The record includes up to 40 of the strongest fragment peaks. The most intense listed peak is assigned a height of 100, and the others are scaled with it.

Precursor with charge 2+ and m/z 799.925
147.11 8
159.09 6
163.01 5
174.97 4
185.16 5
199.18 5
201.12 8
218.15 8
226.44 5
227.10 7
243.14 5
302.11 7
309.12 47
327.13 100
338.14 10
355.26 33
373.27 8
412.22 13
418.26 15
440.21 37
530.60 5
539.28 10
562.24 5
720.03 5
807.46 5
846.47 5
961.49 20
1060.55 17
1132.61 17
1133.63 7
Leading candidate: (pyro)-QSQLVVDWLESIAK
Estimated probability: 0.99
Competing matches: none close
Modifications: cyclisation to pyroglutamate on the N-terminus
Chemical formula: C73H115N17O23
Theoretical neutral mass: 1597.8352 Da
Explained intensity: 71%
Cleavages seen: 8 of 13
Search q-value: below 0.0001
From protein: Nuclear pore complex protein Nup107 (NUP107, P57740)
Stretches of unproven order: Q1-Q3, W8-E10, S11-I12
Explained peaks:
| m/z | ion |
|---|---|
| 147.11 | y1 |
| 159.09 | Imm-W |
| 201.12 | y2-NH3 |
| 218.15 | y2 |
| 243.14 | int(LE) |
| 302.11 | int(DW) |
| 309.12 | b3-H2O |
| 327.13 | b3 |
| 412.22 | a4 |
| 418.26 | y4 |
| 440.21 | b4 |
| 539.28 | b5 |
| 846.47 | y7 |
| 961.49 | y8 |
| 1060.55 | y9 |

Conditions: Organism: Homo sapiens. The sample: material: cells; extract: streptavidin pull-down of biotinylated proteins. The protease used was trypsin. Data acquired on Q Exactive HF. Peaks come from MaxQuant's processed lists, in which most multiply charged fragments are given as 1+.